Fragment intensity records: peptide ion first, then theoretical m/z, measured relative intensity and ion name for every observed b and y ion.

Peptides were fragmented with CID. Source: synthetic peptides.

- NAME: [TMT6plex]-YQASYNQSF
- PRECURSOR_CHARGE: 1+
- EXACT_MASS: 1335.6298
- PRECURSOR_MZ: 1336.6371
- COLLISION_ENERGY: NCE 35
   mass/charge      Abundance     annotation
       393.234              4             b1
       521.292             30             b2
       592.329             31             b3
       658.283              1             y5
       679.361             33             b4
       745.315              1             y6
       816.352              2             y7
       842.425             38             b5
       944.411              5             y8
       956.468             61             b6
      1084.526            100             b7
      1171.558             70             b8
END

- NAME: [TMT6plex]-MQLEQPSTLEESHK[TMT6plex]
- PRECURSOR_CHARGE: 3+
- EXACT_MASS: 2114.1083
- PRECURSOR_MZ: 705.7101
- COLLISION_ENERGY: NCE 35
   mass/charge      Abundance     annotation
       257.171              5           y2^2
       300.687              6           y3^2
       361.211              6             b1
       365.208              3           y4^2
       376.276             50             y1
       429.730              8           y5^2
       486.272              6           y6^2
       489.269             18             b2
       513.335             35             y2
       536.795              6           y7^2
       580.311              5           y8^2
       600.367             35             y3
       602.353             23             b3
       628.838             19           y9^2
       692.867             10          y10^2
       729.409             26             y4
       731.396             32             b4
       757.388              8          y11^2
       813.930              6          y12^2
       858.452             34             y5
       859.455            100             b5
       870.427             13          b13^2
       877.960              6          y13^2
       956.507              3             b6
       971.536             29             y6
      1043.539              6             b7
      1072.584              5             y7
      1144.587              8             b8
      1159.616              3             y8
      1256.668             10             y9
      1257.671             11             b9
      1386.714              5            b10
      1515.756              3            b11
      1602.788              3            b12
END

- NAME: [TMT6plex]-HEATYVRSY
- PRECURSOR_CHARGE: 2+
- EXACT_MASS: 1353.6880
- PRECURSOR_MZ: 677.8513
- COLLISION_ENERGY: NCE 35
   mass/charge      Abundance     annotation
       269.113              3             y2
       334.682              2           b4^2
       344.177              1           y5^2
       367.229             18             b1
       394.701              1           y6^2
       416.214              7           b5^2
       425.214              5             y3
       430.219              1           y7^2
       465.748              3           b6^2
       494.740              1           y8^2
       496.272             33             b2
       524.283              5             y4
       543.798             59           b7^2
       567.309             11             b3
       587.314             34           b8^2
       668.357            100             b4
       687.346              5             y5
       788.394             12             y6
       831.420             15             b5
       859.431             43             y7
       930.488             17             b6
       988.473             33             y8
END

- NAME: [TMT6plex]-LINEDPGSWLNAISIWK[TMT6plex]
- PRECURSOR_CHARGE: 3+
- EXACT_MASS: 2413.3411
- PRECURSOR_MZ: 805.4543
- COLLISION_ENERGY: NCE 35
   mass/charge      Abundance     annotation
       343.254              3             b1
       376.276             23             y1
       456.338              4             b2
       562.355            100             y2
       570.381              1             b3
       587.363              2           y8^2
       675.439             10             y3
       680.403              2           y9^2
       699.424              2             b4
       723.919              1          y10^2
       752.430              4          y11^2
       762.471             32             y4
       814.451              9             b5
       875.555              5             y5
       922.991              2          y14^2
       946.592              2             y6
      1055.557              2             b8
      1060.635              2             y7
      1241.636              4             b9
      1354.720              3            b10
END

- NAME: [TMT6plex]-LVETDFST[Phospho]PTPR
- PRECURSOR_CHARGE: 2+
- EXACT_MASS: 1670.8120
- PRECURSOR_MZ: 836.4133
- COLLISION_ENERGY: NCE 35
   mass/charge      Abundance     annotation
       272.172              3             y2
       343.254              2             b1
       442.323              1             b2
       470.272             12             y4
       500.710              1           y8^2
       571.365              3             b3
       615.756              1          y10^2
       672.413              3             b4
       738.318              3             y6
       787.440            100             b5
       885.387              4             y7
       934.508              1             b6
      1021.540              2             b7
      1101.461              1             y9
      1329.572              2            y11
      1400.655              4            b10
      1497.708              1            b11
END

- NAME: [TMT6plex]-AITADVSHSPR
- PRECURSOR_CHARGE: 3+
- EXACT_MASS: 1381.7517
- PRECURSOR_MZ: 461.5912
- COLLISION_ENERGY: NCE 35
   mass/charge      Abundance     annotation
       175.119              5             y1
       248.635             34           y4^2
       272.172             10             y2
       292.151             25           y5^2
       301.207              2             b1
       341.685             40           y6^2
       359.204             45             y3
       399.199              7           y7^2
       414.291             11             b2
       434.717              3           y8^2
       485.241              1           y9^2
       496.263             47             y4
       512.785              7           b8^2
       515.339             12             b3
       541.783              3          y10^2
       556.301              9           b9^2
       583.295             55             y5
       586.376             13             b4
       604.827              3          b10^2
       682.363              6             y6
       701.403            100             b5
       797.390              4             y7
       800.472             17             b6
       868.427              1             y8
       887.504             14             b7
END

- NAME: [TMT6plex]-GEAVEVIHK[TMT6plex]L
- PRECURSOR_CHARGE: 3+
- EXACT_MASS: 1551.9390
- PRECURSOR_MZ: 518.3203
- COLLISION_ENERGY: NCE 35
   mass/charge      Abundance     annotation
       313.713             73           y3^2
       370.255             20           y4^2
       419.789             18           y5^2
       484.311              7           y6^2
       487.271             14             b3
       489.360             75             y2
       532.801             34           b8^2
       586.340             16             b4
       626.419            100             y3
       711.429              5           b9^2
       715.382             77             b5
       739.503             20             y4
       814.451             59             b6
       838.571              2             y5
       927.535             41             b7
END

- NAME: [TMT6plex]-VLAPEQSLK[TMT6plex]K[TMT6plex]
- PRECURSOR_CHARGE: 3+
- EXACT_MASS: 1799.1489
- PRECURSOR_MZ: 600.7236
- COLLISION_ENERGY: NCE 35
   mass/charge      Abundance     annotation
       188.642              2           y1^2
       329.239             36             b1
       367.270              6           y2^2
       376.276             20             y1
       423.812             12           y3^2
       442.323             42             b2
       467.328             20           y4^2
       513.360             64             b3
       531.358              6           y5^2
       644.405            100           y7^2
       679.924             44           y8^2
       712.948             18           b9^2
       733.534             10             y2
       736.466             74           y9^2
       739.455             28             b5
       846.618              2             y3
       867.514              6             b6
       933.650              6             y4
       954.546              4             b7
      1287.804              6             y7
END

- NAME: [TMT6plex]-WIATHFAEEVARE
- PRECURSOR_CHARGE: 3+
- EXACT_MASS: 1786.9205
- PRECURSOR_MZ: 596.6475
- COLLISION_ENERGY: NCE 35
   mass/charge      Abundance     annotation
       304.162              3             y2
       375.199             13             y3
       402.198              2           y7^2
       416.250              4             b1
       419.742             70           b5^2
       474.267             22             y4
       475.733              9           y8^2
       493.276             89           b6^2
       529.334             76             b2
       544.262             25           y9^2
       600.371              8             b3
       603.310             18             y5
       630.304              3          y11^2
       657.838             34           b9^2
       686.846              1          y12^2
       701.418             56             b4
       707.372             17          b10^2
       732.352             53             y6
       742.890             11          b11^2
       803.389            100             y7
       820.941              7          b12^2
       838.477             16             b5
       950.458             56             y8
      1087.517              2             y9
END

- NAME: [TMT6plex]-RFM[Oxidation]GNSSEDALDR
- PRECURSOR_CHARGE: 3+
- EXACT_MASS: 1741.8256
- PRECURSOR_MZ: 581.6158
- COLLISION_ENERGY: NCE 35
   mass/charge      Abundance     annotation
       175.119             14             y1
       474.267            100             y4
       589.294             14             y5
       635.290            100           b9^2
       670.809             14          b10^2
       727.351             14          b11^2
       784.864             57          b12^2
END

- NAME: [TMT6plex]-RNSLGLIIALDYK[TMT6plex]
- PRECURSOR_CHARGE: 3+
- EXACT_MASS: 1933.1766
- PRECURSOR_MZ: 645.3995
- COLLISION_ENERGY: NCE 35
   mass/charge      Abundance     annotation
       376.276             17             y1
       379.230              2           b5^2
       435.772             14           b6^2
       492.314             37           b7^2
       532.831              1           y7^2
       539.339             45             y2
       548.856             63           b8^2
       584.374            100           b9^2
       587.346              1             b3
       589.373              2           y8^2
       617.884             23           y9^2
       654.366             32             y3
       698.430             73          b11^2
       700.430              1             b4
       757.452              2             b5
       767.450             33             y4
       779.961              9          b12^2
       838.487             24             y5
       870.536              5             b6
       951.571              9             y6
       983.620              9             b7
      1096.704              2             b8
      1167.741              3             b9
END

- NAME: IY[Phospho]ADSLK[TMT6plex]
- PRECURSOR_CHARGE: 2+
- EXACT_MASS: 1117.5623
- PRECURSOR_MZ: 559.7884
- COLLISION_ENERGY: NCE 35
   mass/charge      Abundance     annotation
       357.121             49             b2
       376.276            100             y1
       381.732              3           y5^2
       428.158             21             b3
       489.360             47             y2
       503.246             10           y6^2
       543.185             45             b4
       576.392             33             y3
       630.217             17             b5
       691.419             28             y4
       743.301             24             b6
       762.456             72             y5
      1005.486              7             y6
END

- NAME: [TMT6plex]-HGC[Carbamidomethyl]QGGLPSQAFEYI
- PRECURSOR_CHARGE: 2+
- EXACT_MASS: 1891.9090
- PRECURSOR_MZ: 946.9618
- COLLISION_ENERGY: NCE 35
   mass/charge      Abundance     annotation
       295.165              5             y2
       367.229              4             b1
       424.251              2             b2
       470.237              3           b7^2
       562.279              1           b9^2
       571.276              8             y4
       584.281              5             b3
       626.309             10          b10^2
       642.313              7             y5
       661.827             47          b11^2
       712.340             10             b4
       769.361              6             b5
       770.372              4             y6
       799.883             94          b13^2
       826.383             22             b6
       857.404              9             y7
       881.414            100          b14^2
       939.467             20             b7
       954.457              6             y8
      1036.520              4             b8
      1067.541              2             y9
      1123.552              8             b9
      1124.562              3            y10
      1181.584              2            y11
      1251.610             14            b10
      1322.647             16            b11
      1469.673              5            y13
      1526.694              2            y14
END